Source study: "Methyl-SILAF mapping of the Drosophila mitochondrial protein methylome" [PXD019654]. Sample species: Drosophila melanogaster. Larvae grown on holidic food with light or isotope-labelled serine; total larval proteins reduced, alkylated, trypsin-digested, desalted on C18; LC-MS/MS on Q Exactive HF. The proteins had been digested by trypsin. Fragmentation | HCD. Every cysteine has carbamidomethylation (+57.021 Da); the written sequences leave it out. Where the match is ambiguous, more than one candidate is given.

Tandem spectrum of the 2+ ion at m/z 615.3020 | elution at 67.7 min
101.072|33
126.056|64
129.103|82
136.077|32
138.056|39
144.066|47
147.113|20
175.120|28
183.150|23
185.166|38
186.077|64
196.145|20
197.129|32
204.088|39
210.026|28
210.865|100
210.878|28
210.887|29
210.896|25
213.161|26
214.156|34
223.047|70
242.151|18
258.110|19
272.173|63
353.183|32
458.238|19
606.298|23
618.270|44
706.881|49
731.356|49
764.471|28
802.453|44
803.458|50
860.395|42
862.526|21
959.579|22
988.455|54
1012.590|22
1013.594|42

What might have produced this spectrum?
QLQELCGEPR (firm)

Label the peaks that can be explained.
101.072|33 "a(1)"
126.056|64 "?"
129.103|82 "?"
136.077|32 "?"
138.056|39 "?"
144.066|47 "?"
147.113|20 "?"
175.120|28 "y(1)"
183.150|23 "?"
185.166|38 "?"
186.077|64 "?"
196.145|20 "?"
197.129|32 "?"
204.088|39 "?"
210.026|28 "?"
210.865|100 "?"
210.878|28 "?"
210.887|29 "?"
210.896|25 "?"
213.161|26 "?"
214.156|34 "a(2)"
223.047|70 "?"
242.151|18 "b(2)"
258.110|19 "?"
272.173|63 "y(2)"
353.183|32 "b(3)-17"
458.238|19 "y(4)"
606.298|23 "parent-18(2+)"
618.270|44 "y(5)"
706.881|49 "?"
731.356|49 "y(6)"
764.471|28 "?"
802.453|44 "?"
803.458|50 "?"
860.395|42 "y(7)"
862.526|21 "?"
959.579|22 "?"
988.455|54 "y(8)"
1012.590|22 "?"
1013.594|42 "?"

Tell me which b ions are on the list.
b2.

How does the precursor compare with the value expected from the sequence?
The calculated m/z equals 615.3008; accordingly, the error equals +2.0 ppm.

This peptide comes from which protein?
RE57978p (Dmel\CG18528, Q9VC87), residues 409 to 418.